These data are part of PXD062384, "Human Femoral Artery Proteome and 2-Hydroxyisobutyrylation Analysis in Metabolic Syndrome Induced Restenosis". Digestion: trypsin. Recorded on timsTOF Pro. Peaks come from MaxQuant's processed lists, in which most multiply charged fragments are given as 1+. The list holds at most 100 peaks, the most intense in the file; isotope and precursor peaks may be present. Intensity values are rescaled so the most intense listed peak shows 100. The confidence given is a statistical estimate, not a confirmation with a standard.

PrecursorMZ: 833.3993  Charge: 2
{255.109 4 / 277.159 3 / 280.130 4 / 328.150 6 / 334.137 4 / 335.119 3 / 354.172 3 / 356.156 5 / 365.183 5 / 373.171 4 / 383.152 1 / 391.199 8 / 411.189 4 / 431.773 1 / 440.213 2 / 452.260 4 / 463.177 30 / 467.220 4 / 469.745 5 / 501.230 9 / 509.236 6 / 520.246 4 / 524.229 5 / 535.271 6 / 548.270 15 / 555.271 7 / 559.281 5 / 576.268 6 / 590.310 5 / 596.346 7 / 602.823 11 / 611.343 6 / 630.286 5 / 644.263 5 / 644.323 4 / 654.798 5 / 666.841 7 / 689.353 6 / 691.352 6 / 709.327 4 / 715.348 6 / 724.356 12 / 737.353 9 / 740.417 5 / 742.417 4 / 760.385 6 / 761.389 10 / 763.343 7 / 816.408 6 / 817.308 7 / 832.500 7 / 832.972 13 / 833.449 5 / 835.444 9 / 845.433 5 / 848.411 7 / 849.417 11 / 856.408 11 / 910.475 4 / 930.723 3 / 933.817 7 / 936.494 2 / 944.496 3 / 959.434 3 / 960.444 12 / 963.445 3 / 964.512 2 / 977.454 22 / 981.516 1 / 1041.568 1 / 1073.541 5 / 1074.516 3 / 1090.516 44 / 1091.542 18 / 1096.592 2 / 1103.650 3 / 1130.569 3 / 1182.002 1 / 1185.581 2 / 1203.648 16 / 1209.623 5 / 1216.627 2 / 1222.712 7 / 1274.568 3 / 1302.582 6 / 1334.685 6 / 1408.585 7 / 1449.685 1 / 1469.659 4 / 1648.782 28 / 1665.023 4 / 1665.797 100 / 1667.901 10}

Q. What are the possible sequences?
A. FADEILESNKENEK (secure, 99%)

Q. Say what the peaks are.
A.
1665.797 p
1090.516 y9
463.177 b4
977.454 y8
548.270 a5
960.444 y8-NH3
724.356 y12++
761.389 y6
501.230 y4-H2O
666.841 y11++
848.411 y7
715.348 y12-H2O++
576.268 b5
689.353 b6
630.286 b11-NH3++
334.137 b3
373.171 y3-NH3
959.434 y8-H2O

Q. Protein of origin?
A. E3 ubiquitin-protein ligase listerin (LTN1, O94822), residues 541 to 554.